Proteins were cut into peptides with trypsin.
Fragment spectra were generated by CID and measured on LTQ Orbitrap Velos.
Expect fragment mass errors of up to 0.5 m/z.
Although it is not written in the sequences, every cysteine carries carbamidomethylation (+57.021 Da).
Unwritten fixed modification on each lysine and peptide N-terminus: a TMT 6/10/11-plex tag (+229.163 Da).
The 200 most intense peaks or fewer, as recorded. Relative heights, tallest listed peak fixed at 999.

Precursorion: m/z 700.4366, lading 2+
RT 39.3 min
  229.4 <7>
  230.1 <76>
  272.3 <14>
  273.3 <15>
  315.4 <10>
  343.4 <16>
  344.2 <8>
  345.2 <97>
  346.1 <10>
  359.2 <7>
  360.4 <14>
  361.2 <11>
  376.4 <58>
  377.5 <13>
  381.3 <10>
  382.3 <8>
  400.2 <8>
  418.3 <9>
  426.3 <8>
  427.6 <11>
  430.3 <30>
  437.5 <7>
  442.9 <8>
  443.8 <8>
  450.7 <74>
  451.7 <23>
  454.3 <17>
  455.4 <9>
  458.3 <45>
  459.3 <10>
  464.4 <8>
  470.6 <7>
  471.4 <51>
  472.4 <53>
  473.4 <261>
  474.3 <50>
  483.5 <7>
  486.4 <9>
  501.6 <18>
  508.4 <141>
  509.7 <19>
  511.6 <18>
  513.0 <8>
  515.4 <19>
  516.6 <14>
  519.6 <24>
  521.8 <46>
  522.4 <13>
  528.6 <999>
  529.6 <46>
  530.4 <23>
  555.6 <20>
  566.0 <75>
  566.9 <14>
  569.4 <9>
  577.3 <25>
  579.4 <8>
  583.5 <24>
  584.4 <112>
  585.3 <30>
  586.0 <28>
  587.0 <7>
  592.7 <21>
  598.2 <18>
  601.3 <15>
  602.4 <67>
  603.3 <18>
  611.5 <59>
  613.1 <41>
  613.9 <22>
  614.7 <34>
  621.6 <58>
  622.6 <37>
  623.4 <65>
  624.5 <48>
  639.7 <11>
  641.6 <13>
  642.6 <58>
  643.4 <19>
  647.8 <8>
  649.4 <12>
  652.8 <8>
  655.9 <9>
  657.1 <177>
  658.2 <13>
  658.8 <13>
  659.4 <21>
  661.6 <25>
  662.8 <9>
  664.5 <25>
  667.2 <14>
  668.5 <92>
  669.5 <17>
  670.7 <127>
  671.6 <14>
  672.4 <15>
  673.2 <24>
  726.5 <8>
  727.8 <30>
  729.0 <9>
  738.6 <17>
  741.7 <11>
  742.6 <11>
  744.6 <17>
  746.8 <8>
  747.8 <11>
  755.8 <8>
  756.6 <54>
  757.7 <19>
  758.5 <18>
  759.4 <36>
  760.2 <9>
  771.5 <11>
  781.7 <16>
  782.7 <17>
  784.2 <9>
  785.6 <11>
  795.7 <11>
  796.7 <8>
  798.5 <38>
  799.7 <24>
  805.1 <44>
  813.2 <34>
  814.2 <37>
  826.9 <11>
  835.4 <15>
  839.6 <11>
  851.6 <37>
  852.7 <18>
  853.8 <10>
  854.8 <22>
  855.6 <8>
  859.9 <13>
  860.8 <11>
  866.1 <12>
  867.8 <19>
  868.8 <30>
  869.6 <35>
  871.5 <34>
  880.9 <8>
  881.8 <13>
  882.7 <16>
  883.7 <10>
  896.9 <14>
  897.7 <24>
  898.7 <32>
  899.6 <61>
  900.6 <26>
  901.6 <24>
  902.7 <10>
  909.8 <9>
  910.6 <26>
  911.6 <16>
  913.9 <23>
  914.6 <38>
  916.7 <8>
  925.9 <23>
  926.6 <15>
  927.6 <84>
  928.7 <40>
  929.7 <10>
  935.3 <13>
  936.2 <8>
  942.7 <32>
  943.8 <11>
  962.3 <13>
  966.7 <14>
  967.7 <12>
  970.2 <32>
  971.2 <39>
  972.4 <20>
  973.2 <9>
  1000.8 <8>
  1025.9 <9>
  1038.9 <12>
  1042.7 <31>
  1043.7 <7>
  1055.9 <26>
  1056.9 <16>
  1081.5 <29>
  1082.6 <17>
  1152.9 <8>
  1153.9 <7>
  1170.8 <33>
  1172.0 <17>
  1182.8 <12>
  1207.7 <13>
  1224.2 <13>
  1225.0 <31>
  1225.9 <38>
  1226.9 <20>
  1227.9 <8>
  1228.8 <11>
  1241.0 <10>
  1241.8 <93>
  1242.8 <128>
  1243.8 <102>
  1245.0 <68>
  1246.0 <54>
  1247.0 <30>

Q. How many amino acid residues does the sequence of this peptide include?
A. It has 8 residues.

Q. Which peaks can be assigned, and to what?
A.
376.4 y1 +K
473.4 y2 +P
602.4 y3 +E
871.5 y5 +LR
528.6 y7^2 +LA
345.2 b1 +D
458.3 b2 +L
798.5 b5 +ALR
927.6 b6 +E
584.4 y3-H2O
910.6 b6-NH3
430.3 a2
899.6 a6
377.5 y1 13C
459.3 b2 13C
474.3 y2 13C
603.3 y3 13C
911.6 b6-NH3 13C
928.7 b6 13C

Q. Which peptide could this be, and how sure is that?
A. DLALREPK - high

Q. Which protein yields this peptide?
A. methionine adenosyltransferase (PECAL_5P18070, A0A8J2T0S0), residues 1256 to 1263.

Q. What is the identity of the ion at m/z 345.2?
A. Ion: b1. m/z: 345.2. Corresponds to the first residue (D), charge 1+.

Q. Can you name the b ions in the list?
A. b1, b2, b5 and b6.